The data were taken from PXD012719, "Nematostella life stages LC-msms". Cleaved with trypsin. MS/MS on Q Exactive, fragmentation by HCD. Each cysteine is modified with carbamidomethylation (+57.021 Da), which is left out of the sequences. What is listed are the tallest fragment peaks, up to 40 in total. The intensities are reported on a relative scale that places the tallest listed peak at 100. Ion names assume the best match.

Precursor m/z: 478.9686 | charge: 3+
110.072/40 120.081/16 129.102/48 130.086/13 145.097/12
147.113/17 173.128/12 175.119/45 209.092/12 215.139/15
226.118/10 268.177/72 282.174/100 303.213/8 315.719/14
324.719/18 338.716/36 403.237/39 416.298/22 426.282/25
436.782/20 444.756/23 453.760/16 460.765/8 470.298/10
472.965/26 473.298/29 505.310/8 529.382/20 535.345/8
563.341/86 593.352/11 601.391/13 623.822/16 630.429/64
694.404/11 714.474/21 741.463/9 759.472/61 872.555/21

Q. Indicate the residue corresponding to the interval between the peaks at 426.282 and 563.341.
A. For a gap of 137.059, the match is histidine (H), with residue mass 137.059.

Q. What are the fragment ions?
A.
- y1 +R, 175.119
- y2 +K, 303.213
- y3 +L, 416.298
- y4 +L, 529.382
- y5 +T, 630.429
- y5(2+), 315.719
- y6 +E, 759.472
- y7 +L, 872.555
- y7(2+), 436.782
- y8(2+) +H, 505.310
- b4, 426.282
- b5 +H, 563.341
- b5(2+), 282.174
- b6(2+) +L, 338.716
- b7(2+) +E, 403.237
- b8(2+) +T, 453.760
- y6-H2O, 741.463
- b8-H2O(2+), 444.756
- a5, 535.345
- precursor-H2O(3+), 472.965
- internal TL, 215.139
- H immonium, 110.072
- precursor-H2O(3+) 13C, 473.298

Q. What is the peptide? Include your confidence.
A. GRVIHLETLLKR
Confidence: confident

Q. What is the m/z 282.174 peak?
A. You are looking at b5(2+) at m/z 282.174, which corresponds to the first 5 residues (GRVIH), charge 2+.

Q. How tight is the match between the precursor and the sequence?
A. From the calculated m/z, 478.9683, an error of +0.6 ppm follows.